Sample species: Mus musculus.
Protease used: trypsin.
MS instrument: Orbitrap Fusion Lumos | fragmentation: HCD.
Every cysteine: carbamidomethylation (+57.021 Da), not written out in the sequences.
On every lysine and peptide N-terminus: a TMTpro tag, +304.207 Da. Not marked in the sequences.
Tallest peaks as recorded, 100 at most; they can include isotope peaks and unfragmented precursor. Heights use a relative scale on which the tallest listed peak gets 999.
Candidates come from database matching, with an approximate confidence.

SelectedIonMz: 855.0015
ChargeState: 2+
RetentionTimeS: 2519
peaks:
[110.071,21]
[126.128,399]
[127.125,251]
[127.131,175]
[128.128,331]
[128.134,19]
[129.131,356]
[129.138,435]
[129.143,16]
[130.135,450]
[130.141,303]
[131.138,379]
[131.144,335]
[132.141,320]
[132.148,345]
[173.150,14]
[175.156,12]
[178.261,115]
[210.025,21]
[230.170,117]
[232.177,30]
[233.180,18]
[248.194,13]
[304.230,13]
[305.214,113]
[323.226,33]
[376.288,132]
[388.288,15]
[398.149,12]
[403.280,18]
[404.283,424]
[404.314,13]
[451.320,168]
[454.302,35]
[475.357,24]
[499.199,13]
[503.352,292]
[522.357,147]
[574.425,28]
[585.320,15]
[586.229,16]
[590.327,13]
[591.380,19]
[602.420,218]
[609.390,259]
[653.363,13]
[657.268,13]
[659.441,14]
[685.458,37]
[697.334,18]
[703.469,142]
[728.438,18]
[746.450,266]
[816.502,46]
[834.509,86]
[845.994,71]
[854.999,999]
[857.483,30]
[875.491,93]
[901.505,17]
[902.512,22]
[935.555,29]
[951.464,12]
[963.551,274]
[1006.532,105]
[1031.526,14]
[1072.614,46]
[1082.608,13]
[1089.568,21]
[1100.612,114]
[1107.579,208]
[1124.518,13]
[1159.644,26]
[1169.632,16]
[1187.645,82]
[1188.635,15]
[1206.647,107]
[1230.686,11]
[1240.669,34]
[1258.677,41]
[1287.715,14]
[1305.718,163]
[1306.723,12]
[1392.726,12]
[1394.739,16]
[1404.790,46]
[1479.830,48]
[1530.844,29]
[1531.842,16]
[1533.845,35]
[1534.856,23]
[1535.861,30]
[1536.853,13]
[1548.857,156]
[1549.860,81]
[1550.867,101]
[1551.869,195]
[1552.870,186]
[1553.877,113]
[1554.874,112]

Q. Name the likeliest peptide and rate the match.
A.
- VVVTMEHSAK	99%

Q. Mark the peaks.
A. 110.071 imm. H, 126.128 reporter, 127.125 reporter, 127.131 reporter, 128.128 reporter, 128.134 reporter, 129.131 reporter, 129.138 reporter, 129.143 reporter, 130.135 reporter, 130.141 reporter, 131.138 reporter, 131.144 reporter, 132.141 reporter, 132.148 reporter, 305.214 tag ion, 376.288 a1, 398.149 internal MEH, 404.283 b1, 451.320 y1, 475.357 a2, 499.199 internal TMEH, 503.352 b2, 522.357 y2, 574.425 a3, 585.320 b8-H2O^2, 591.380 y3-H2O, 602.420 b3, 609.390 y3, 653.363 y9^2, 685.458 b4-H2O, 703.469 b4, 728.438 y4-H2O, 746.450 y4, 816.502 b5-H2O, 834.509 b5, 845.994 precursor-H2O^2, 854.999 precursor^2, 857.483 y5-H2O, 875.491 y5, 935.555 a6, 963.551 b6, 1006.532 y6, 1072.614 a7, 1082.608 b7-H2O, 1089.568 y7-H2O, 1100.612 b7, 1107.579 y7, 1159.644 a8, 1169.632 b8-H2O, 1187.645 b8, 1206.647 y8, 1230.686 a9, 1240.669 b9-H2O, 1258.677 b9, 1287.715 y9-H2O, 1305.718 y9, 1306.723 y9 iso1